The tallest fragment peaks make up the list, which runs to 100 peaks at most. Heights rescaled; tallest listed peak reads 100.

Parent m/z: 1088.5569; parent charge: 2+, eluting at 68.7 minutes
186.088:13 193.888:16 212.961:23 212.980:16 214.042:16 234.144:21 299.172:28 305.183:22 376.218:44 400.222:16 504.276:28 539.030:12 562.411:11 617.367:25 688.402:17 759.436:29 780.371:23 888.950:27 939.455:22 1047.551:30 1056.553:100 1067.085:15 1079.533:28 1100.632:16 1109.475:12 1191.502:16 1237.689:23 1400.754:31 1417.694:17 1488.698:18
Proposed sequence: NALTTQM(ox)YHDIIAALQAASK
Certainty: secure, 99%
Source protein: Enoyl-CoA delta isomerase 2 (ECI2, A0AAA9TZC7) | Protein positions: 161-180 | Neutral mass: 2175.099 Da | Order taken from the database: N1-A2, T5-M7, S19-K20
Identified fragments:
- 234.144: y2
- 305.183: y3
- 376.218: y4
- 504.276: y5
- 617.367: y6
- 688.402: y7
- 759.436: y8
- 1100.632: y11
- 1237.689: y12
- 1400.754: y13
- 888.950: y16(2+)
- 186.088: b2
- 299.172: b3
- 400.222: b4
- 1191.502: b10
- 1417.694: b12
- 1488.698: b13
- 780.371: b14(2+)
- 1056.553: parent-CH4SO(2+)
- 1079.533: parent-H2O(2+)

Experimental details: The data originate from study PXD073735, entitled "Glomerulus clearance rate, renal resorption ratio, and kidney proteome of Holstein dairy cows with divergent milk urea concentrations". Sample organism: Bos taurus. Sample details: strain: German Holstein; material: kidney cortex and medulla; medium: total mixed ration, 15% crude protein. Enzyme: trypsin. Acquisition instrument: Q Exactive HF.